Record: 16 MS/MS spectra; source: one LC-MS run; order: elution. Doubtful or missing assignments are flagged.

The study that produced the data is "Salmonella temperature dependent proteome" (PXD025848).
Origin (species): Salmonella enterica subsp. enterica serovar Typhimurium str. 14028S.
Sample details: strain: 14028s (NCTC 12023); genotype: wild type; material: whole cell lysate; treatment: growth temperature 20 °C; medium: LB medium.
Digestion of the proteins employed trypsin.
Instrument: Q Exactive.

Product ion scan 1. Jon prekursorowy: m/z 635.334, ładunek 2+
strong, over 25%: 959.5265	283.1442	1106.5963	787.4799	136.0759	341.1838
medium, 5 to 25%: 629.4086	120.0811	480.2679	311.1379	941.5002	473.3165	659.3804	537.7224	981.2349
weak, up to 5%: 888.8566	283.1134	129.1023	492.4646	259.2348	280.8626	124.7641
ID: YFGDGTGVGLRK, strong
Calculated mass: 1268.6513 Da | Order not fixed by the main ion series: G3-D4, G5-T6, G7-V8, G9-K12
Fragment matches:
imm F	120.0811
y1-H2O	129.1023
imm Y	136.0759
a2	283.1442
b2	311.1379
y4	473.3165
y10^2+	480.2679
y6	629.4086
y8	787.4799
y10	959.5265
y11	1106.5963

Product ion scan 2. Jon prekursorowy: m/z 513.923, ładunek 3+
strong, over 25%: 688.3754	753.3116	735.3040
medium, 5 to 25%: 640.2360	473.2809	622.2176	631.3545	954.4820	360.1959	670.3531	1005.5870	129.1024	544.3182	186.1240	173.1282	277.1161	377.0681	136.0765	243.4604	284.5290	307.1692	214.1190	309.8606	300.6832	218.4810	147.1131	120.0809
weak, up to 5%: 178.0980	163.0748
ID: DHGEGGSLVGSALQGR, strong
Calculated mass: 1538.7437 Da | Order not fixed by the main ion series: D1-S7, Q14-R16
Fragment matches:
y6-H2O^2+	307.1692
y3	360.1959
y4	473.2809
y5	544.3182
b7-H2O	622.2176
y6	631.3545
b7	640.2360
y7-H2O	670.3531
y7	688.3754
b8-H2O	735.3040
b8	753.3116

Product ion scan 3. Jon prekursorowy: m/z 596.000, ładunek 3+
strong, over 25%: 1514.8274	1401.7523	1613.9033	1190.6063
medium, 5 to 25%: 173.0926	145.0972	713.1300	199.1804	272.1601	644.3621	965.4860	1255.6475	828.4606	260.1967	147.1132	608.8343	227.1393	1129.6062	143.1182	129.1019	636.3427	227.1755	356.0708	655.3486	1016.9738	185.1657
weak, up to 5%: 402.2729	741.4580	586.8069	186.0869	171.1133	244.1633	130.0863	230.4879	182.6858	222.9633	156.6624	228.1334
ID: TAVINAASGRQTVDAALK, strong
Calculated mass: 1784.9745 Da | Order not fixed by the main ion series: T1-A2, A7-D14
Fragment matches:
y1-H2O	129.1019
y1-NH3	130.0863
int(AV-CO)	143.1182
a2	145.0972
y1	147.1132
int(AV)	171.1133
b2	173.0926
int(NA)	186.0869
int(IN)	228.1334
a3	244.1633
y2	260.1967
b3	272.1601
y4	402.2729
y12^2+	608.8343
y13^2+	644.3621
y8-NH3	828.4606
y14	1401.7523
y15	1514.8274
y16	1613.9033

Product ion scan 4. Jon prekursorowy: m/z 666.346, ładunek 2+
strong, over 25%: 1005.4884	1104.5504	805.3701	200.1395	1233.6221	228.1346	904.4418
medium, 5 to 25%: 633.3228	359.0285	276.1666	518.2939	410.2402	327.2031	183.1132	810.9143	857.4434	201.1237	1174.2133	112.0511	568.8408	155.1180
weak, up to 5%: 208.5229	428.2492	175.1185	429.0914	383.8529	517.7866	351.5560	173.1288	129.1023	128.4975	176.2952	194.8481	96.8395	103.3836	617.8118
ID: NIVTVGDDIETR, very strong
Calculated mass: 1330.6729 Da | Order not fixed by the main ion series: N1-I2, G6-D7, I9-E10
Fragment matches:
int(VT-CO)	173.1288
y1	175.1185
int(VT-H2O)	183.1132
a2	200.1395
int(VT)	201.1237
b2	228.1346
y2	276.1666
b3	327.2031
b4-H2O	410.2402
b4	428.2492
y4	518.2939
y5	633.3228
y7	805.3701
y8	904.4418
y9	1005.4884
y10	1104.5504

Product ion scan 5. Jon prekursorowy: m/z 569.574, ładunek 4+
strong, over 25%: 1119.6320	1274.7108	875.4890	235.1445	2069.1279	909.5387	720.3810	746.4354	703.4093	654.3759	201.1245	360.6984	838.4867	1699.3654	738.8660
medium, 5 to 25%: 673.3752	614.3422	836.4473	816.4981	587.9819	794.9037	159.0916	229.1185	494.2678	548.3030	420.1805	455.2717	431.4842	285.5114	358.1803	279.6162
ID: ARHQVAGLPAPEVFVTAERVK, strong
Calculated mass: 2274.2597 Da | Order not fixed by the main ion series: A1-G7, L8-P9, P11-E12, V13-V15, T16-K21
Fragment matches:
y6^3+	235.1445
b7^2+	360.6984
b12^2+	614.3422
y12^2+	673.3752
y6	703.4093
b7	720.3810
y11	1274.7108

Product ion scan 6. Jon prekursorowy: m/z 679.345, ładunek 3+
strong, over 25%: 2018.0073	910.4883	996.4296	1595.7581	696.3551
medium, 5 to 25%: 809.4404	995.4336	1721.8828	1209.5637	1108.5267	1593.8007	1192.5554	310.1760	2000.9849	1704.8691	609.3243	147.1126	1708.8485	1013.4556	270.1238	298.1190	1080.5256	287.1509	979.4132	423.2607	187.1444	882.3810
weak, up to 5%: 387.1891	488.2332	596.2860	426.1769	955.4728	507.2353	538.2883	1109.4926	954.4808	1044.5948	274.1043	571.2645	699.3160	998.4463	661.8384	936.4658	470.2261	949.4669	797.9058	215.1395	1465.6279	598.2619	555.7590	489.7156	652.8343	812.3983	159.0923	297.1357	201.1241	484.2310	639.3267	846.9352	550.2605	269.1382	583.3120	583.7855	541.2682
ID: QWQERGNNITISADLYK, very strong
Calculated mass: 2035.0123 Da | Order not fixed by the main ion series: Q3-N8
Fragment matches:
y1	147.1126
imm W	159.0923
int(IT-CO)	187.1444
int(IS)	201.1241
int(IT)	215.1395
int(SAD)	274.1043
a2	287.1509
b2-H2O	297.1357
b2-NH3	298.1190
y2	310.1760
int(ISAD)	387.1891
y3	423.2607
b3-NH3	426.1769
b8^2+	507.2353
y4	538.2883
y5	609.3243
b11-H2O^2+	661.8384
y6	696.3551
y7	809.4404
b7-NH3	882.3810
y8	910.4883
y16^2+	954.4808
b8-NH3	996.4296
b8	1013.4556
b9-H2O	1108.5267
b14-H2O	1595.7581
y15-NH3	1704.8691
b15-H2O	1708.8485
y15	1721.8828

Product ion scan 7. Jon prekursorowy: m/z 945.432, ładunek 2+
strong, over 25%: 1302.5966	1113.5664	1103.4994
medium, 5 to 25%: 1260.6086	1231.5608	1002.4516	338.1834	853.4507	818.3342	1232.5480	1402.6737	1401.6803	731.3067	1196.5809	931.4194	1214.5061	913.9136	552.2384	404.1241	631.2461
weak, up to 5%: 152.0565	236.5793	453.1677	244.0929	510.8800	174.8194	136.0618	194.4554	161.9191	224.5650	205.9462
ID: AGDGSTVAQTALSYDDYR, very strong
Calculated mass: 1888.8439 Da | Order not fixed by the main ion series: A1-D3, G4-T6, Y14-D16, Y17-R18
Fragment matches:
b3	244.0929
y2	338.1834
y5	731.3067
y6	818.3342
y7	931.4194
y8	1002.4516
y9	1103.4994
y10	1231.5608
y11	1302.5966
y12	1401.6803
y12 M+1	1402.6737
Looks chimeric with: NEC[Carbamidomethyl]QVM[Oxidation]PYPNPADIAR/2 at m/z 945.93, with b3 404.1241, y8 853.4507, y10 1113.5664, y11 1260.6086

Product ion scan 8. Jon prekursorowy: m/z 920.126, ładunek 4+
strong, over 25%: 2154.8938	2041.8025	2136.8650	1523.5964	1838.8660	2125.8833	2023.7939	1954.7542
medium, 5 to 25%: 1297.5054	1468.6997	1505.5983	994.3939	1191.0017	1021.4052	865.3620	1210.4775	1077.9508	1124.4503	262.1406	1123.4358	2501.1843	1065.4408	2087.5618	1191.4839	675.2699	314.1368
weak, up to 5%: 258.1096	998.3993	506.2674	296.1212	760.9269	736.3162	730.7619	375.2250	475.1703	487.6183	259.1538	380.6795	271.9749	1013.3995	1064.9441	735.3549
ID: SC[Carbamidomethyl]AC[Carbamidomethyl]TTC[Carbamidomethyl]HC[Carbamidomethyl]IVREGFDSLPESSEEEDDMLDK, strong
Calculated mass: 3676.4732 Da | Order not fixed by the main ion series: S1-D16, P19-E20, D30-K31
Fragment matches:
y2	262.1406
int(PES)	314.1368
y3	375.2250
int(SEEE)	475.1703
y4	506.2674
y6	736.3162
y7	865.3620
y8	994.3939
y18-NH3^2+	1013.3995
b17^2+	1021.4052
b18^2+	1077.9508
y9	1123.4358
b20^2+	1191.0017
y10	1210.4775
y11	1297.5054
y13-H2O	1505.5983
y13	1523.5964
b16	1954.7542
b17-H2O	2023.7939
b17	2041.8025
b18-H2O	2136.8650
b18	2154.8938

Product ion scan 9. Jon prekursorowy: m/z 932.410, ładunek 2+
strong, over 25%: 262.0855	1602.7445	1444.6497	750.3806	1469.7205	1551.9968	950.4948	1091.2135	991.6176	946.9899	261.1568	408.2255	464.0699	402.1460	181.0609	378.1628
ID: NM[Oxidation]SADTDYSIAEAAFNK, strong
Calculated mass: 1862.7993 Da | Order not fixed by the main ion series: N1-M2, S3-A4, D5-Y8, S9-I10, A11-A14, N16-K17
Fragment matches:
y2	261.1568
b2	262.0855
b4-H2O	402.1460
y3	408.2255
y7	750.3806
y9	950.4948
y13	1444.6497
y15	1602.7445

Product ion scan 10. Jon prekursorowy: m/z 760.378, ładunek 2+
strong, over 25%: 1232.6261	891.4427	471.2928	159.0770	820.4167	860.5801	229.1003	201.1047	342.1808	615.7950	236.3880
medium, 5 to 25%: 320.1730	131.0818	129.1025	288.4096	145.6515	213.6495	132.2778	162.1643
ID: SAEPMLADYAPLNK, strong
Calculated mass: 1518.7388 Da | Order not fixed by the main ion series: S1-A2, P4-L6, D8-A10, P11-K14
Fragment matches:
y1-H2O	129.1025
a2	131.0818
b2	159.0770
int(PM-CO)	201.1047
int(PM)	229.1003
int(PML)	342.1808
y4	471.2928
y7	820.4167
y8	891.4427
y11	1232.6261

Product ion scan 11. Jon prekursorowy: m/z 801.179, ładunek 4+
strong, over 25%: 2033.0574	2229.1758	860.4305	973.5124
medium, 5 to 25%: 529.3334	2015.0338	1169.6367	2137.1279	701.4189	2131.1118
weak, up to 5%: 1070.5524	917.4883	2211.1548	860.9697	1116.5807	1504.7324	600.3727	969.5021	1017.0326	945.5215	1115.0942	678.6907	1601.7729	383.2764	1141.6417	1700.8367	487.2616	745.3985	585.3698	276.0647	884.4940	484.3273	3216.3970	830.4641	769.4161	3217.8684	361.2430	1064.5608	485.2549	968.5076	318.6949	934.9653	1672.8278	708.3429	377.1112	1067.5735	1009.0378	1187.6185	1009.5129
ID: RLLTTC[Carbamidomethyl]DIPVPTDVRVATEFSETAPATLK, very strong
Calculated mass: 3200.6751 Da | Order not fixed by the main ion series: R1-L3, T12-E19, P25-A26, T27-K29
Fragment matches:
int(C[Carbamidomethyl]D)	276.0647
y3	361.2430
int(TC[Carbamidomethyl]D)	377.1112
b3	383.2764
b4	484.3273
b8^2+	487.2616
y5	529.3334
b5	585.3698
y6	600.3727
y7	701.4189
b6	745.3985
y8	830.4641
b7	860.4305
y9	917.4883
b17-H2O^2+	945.5215
y18^2+	968.5076
b8	973.5124
y19^2+	1017.0326
y10	1064.5608
b9	1070.5524
y21^2+	1115.0942
a10	1141.6417
b10	1169.6367
y19-H2O	2015.0338
y19	2033.0574
y21-H2O	2211.1548
y21	2229.1758

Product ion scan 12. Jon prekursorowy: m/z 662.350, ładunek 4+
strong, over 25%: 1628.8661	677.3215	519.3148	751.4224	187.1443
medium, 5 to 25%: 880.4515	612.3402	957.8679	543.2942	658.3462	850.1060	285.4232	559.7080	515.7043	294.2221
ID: QQTVYGPLMEYIADNRIHAVSIK, weak; or QQTVYGPLM[Oxidation]EFIADNRIHAVSIK, very weak
Different peptides fit this precursor.
Fragment matches (first sequence):
y9^2+	519.3148
y11^2+	612.3402
b6	677.3215
y15^2+	880.4515
y14	1628.8661

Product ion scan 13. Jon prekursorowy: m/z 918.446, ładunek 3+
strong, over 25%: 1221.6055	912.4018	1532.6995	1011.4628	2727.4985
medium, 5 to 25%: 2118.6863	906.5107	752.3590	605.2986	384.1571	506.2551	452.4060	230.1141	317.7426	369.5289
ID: FVRAVEQALEDNC[Carbamidomethyl]PLVC[Carbamidomethyl]FSASGGAR, weak
Fragment matches:
y7	605.2986
y8	752.3590
y9	912.4018
y10	1011.4628
y12	1221.6055
b13	1532.6995

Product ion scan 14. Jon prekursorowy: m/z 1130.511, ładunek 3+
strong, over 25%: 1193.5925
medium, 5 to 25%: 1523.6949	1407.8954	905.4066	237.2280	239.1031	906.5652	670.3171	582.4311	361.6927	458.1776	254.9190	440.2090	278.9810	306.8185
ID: EAMGSTQSIMVGPDGELYGASDPRSVDDLTAGY, weak
Fragment matches:
y2	239.1031
b5-H2O	458.1776
int(PRSVDD)	670.3171
b9	905.4066
y11	1193.5925
y15	1523.6949

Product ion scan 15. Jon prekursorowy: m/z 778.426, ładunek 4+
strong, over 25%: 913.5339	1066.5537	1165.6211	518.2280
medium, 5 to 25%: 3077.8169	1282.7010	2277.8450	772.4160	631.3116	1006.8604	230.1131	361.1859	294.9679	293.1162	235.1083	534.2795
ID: IGQVKDDNITVVWVPGAYELPLATEALAK, weak
Fragment matches:
int(AY)	235.1083
int(PGAYE)	518.2280
b10-NH3^2+	534.2795
int(PGAYEL)	631.3116
y15^2+	772.4160
y9	913.5339
b10-H2O	1066.5537
b11-H2O	1165.6211
b12	1282.7010

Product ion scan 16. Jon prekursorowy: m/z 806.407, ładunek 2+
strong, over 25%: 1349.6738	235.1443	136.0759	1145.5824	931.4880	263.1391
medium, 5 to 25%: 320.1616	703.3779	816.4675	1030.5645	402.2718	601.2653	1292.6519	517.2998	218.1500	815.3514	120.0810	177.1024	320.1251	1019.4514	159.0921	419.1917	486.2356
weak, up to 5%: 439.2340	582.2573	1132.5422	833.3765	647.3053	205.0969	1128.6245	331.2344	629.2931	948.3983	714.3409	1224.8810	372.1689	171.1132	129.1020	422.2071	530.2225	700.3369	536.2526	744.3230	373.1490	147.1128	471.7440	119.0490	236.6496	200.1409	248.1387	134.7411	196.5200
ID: YVGFDVDLWDAIAK, very strong
Calculated mass: 1610.7981 Da | Order not fixed by the main ion series: Y1-V2
Fragment matches:
imm F	120.0810
y1-H2O	129.1020
imm Y	136.0759
y1	147.1128
imm W	159.0921
int(GF-CO)	177.1024
y2-H2O	200.1409
int(GF)	205.0969
y2	218.1500
a2	235.1443
b2	263.1391
int(GFD)	320.1251
b3	320.1616
y3	331.2344
int(WDA)	373.1490
y4	402.2718
int(VGFD)	419.1917
int(LWDA)	486.2356
y5	517.2998
int(DLWD)	530.2225
b5	582.2573
y6	703.3779
y7	816.4675
y8	931.4880
y9	1030.5645
y10	1145.5824
y11	1292.6519
y12	1349.6738